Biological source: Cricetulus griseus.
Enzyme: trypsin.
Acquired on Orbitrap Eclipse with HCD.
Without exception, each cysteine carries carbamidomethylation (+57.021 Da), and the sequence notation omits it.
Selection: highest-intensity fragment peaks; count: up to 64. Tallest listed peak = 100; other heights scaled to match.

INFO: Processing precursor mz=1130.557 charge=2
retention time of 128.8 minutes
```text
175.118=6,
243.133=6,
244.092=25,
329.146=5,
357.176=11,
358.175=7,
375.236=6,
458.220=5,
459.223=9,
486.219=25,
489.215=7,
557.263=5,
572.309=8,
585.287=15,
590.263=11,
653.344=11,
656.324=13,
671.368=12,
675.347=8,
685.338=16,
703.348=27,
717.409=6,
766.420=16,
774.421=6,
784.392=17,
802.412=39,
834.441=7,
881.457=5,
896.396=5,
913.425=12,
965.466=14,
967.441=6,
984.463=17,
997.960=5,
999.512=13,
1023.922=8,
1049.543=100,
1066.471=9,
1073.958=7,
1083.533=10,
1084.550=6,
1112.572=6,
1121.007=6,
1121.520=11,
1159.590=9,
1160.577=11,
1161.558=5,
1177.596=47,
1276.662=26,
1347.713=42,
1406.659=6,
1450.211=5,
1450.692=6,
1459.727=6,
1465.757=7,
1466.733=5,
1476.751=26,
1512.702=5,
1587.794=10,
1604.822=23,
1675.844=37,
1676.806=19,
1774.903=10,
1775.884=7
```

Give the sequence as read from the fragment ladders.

The precursor appears at m/z 1130.557 with charge 2+; its neutral mass is 2259.099 Da.

From the C-terminus, the y series, with water plus one proton (19.018) as its origin:
y1 175.118: +156.100 = R
y3 375.236: +200.118 = a gap that could be L/I + S, or T + V
y5 653.344: +278.108 = a gap that could be D + Y, or F + M
y6 766.420: +113.076 = L/I
y7 881.457: +115.037 = D
y9 1049.543: +168.086 = a gap that could be A + P
y10 1177.596: +128.053 = Q
y11 1276.662: +99.066 = V
y12 1347.713: +71.051 = A
y13 1476.751: +129.038 = E
y14 1604.822: +128.071 = Q
y15 1675.844: +71.022 = A
y16 1774.903: +99.059 = V
The last y ion falls 485.20 short of MH+, which corresponds to an unassigned stretch

Beginning at a proton (1.007), read the b ions from the N-terminus:
b2 244.092: +243.085 = a gap that could be D + Q, or E + N, or G + W
b3 357.176: +113.084 = L/I
b4 486.219: +129.043 = E
b5 585.287: +99.068 = V
b6 656.324: +71.037 = A
b7 784.392: +128.068 = Q
b8 913.425: +129.033 = E
b9 984.463: +71.038 = A
b10 1083.533: +99.070 = V

These steps get as far as [gap 243.085]LEVAQEAVQ[gap 168.086]DL[gap 278.108][gap 200.118]R, leaving the gaps open. Leu and Ile weigh the same, so both are written L.

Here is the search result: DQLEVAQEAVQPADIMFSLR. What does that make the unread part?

243.085 Da is DQ, whose residues add up to 243.086.
168.086 Da is PA, whose residues add up to 168.090.
278.108 Da is MF, whose residues add up to 278.109.
200.118 Da is SL, whose residues add up to 200.116.
Whole peptide: calculated 2259.121 Da, measured 2259.099.

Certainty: fairly confident, 90%
Peaks accounted for: 175.118 (y1) | 243.133 (int. LE) | 244.092 (b2) | 329.146 (int. AQE) | 357.176 (b3) | 375.236 (y3) | 486.219 (b4) | 585.287 (b5) | 653.344 (y5) | 656.324 (b6) | 766.420 (y6) | 784.392 (b7) | 881.457 (y7) | 896.396 (b8-NH3) | 913.425 (b8) | 967.441 (b9-NH3) | 984.463 (b9) | 1049.543 (y9) | 1083.533 (b10) | 1159.590 (y10-H2O) | 1160.577 (y10-NH3) | 1177.596 (y10) | 1276.662 (y11) | 1347.713 (y12) | 1459.727 (y13-NH3) | 1476.751 (y13) | 1587.794 (y14-NH3) | 1604.822 (y14) | 1675.844 (y15) | 1774.903 (y16)